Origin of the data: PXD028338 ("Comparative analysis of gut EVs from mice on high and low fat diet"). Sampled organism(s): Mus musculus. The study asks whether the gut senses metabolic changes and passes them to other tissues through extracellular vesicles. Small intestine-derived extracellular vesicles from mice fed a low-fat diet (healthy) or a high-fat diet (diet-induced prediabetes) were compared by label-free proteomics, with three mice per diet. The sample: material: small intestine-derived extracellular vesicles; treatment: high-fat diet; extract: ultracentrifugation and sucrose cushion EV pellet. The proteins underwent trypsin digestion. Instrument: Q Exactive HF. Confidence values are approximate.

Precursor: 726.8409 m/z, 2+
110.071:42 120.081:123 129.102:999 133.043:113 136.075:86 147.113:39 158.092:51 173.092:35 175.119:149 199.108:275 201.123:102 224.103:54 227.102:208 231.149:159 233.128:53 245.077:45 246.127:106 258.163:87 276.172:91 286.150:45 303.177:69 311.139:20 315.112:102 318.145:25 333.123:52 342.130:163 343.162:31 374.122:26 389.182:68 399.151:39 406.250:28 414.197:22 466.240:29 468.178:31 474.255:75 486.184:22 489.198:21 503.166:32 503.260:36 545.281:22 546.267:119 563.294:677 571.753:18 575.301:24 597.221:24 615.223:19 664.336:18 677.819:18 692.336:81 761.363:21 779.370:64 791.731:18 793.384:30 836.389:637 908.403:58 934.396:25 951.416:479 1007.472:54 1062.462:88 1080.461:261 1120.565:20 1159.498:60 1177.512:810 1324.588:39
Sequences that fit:
* KFPEDGSEPYGAR (prob. 99%)
Modifications: none
Monoisotopic mass: 1451.6681 Da
Precursor error: -0.6 ppm
Backbone bonds with an ion: 11 of 12
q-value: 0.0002
Protein match: Fructose-1,6-bisphosphatase isozyme 2 (Fbp2, P70695)
Residues: 232-244
Precursor neutral mass: 1451.667 Da
Assignments:
* 175.119 = y1
* 303.177 = y3
* 466.240 = y4
* 563.294 = y5
* 692.336 = y6
* 779.370 = y7
* 836.389 = y8
* 951.416 = y9
* 1080.461 = y10
* 1177.512 = y11
* 1324.588 = y12
* 276.172 = b2
* 158.092 = y1-NH3
* 286.150 = y3-NH3
* 546.267 = y5-NH3
* 761.363 = y7-H2O
* 934.396 = y9-NH3
* 1159.498 = y11-H2O
* 258.163 = b2-H2O
* 199.108 = internal-PE-CO
* 227.102 = internal-PE
* 245.077 = internal-ED
* 318.145 = internal-PYG
* 342.130 = internal-PED
* 389.182 = internal-PYGA
* 399.151 = internal-PEDG
* 486.184 = internal-PEDGS
* 489.198 = internal-FPED
* 615.223 = internal-PEDGSE
* 120.081 = Imm-F
* 136.075 = Imm-Y